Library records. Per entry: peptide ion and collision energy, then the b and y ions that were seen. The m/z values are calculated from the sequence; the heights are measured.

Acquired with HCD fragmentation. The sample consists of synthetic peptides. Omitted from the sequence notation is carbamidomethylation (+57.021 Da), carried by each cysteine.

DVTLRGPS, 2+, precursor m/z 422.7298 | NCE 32
106.05 20 y1+
203.10 40 y2+
215.10 110 b2+
260.12 30 y3+
315.68 10 y6++
316.15 20 b3+
416.23 120 y4+
529.31 210 y5+
585.34 20 b5+
630.36 999 y6+
642.36 20 b6+
739.41 20 b7+

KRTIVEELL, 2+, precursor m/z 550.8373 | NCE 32
132.10 200 y1+
245.19 210 y2+
285.20 20 b2+
299.71 30 b5++
364.23 80 b6++
428.75 390 b7++
485.29 200 b8++
499.34 50 b4+
598.40 180 b5+
727.45 260 b6+
856.49 999 b7+
969.57 260 b8+

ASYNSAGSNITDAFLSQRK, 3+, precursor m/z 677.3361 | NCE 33
147.11 60 y1+
159.08 200 b2+
303.21 80 y2+
389.73 60 y6++
425.25 30 y7++
431.27 70 y3+
436.18 60 b4+
482.76 20 y8++
518.30 539 y4+
523.21 20 b5+
533.29 110 y9++
589.83 80 y10++
631.39 410 y5+
646.85 150 y11++
690.37 180 y12++
718.88 819 y13++
754.40 579 y14++
778.46 440 y6+
797.91 629 y15++
849.49 509 y7+
854.93 509 y16++
936.47 90 y17++
964.52 500 y8+
1065.57 999 y9+
1178.65 150 y10+
1292.70 90 y11+
1379.73 20 y12+
1436.75 100 y13+

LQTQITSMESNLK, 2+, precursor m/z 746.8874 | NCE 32
147.11 220 y1+
242.15 799 b2+
260.20 150 y2+
343.20 290 b3+
374.24 110 y3+
461.27 320 y4+
471.26 80 b4+
584.34 70 b5+
590.31 190 y5+
721.35 170 y6+
808.39 340 y7+
909.43 999 y8+
1022.52 569 y9+
1150.58 290 y10+
1251.62 679 y11+

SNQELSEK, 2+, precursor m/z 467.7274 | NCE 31
147.11 370 y1+
202.08 589 b2+
276.16 210 y2+
330.14 80 b3+
363.19 999 y3+
367.19 50 y6++
424.21 50 y7++
476.27 789 y4+
605.31 709 y5+
733.37 859 y6+
847.42 80 y7+

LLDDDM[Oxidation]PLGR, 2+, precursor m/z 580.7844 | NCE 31
175.12 80 y1+
227.18 350 b2+
232.14 180 y2+
342.20 80 b3+
345.22 20 y3+
442.28 390 y4+
457.23 30 b4+
467.70 20 y8++
524.24 80 y9++
589.31 190 y5+
704.34 130 y6+
719.29 20 b6+
819.37 220 y7+
934.39 999 y8+
1047.48 140 y9+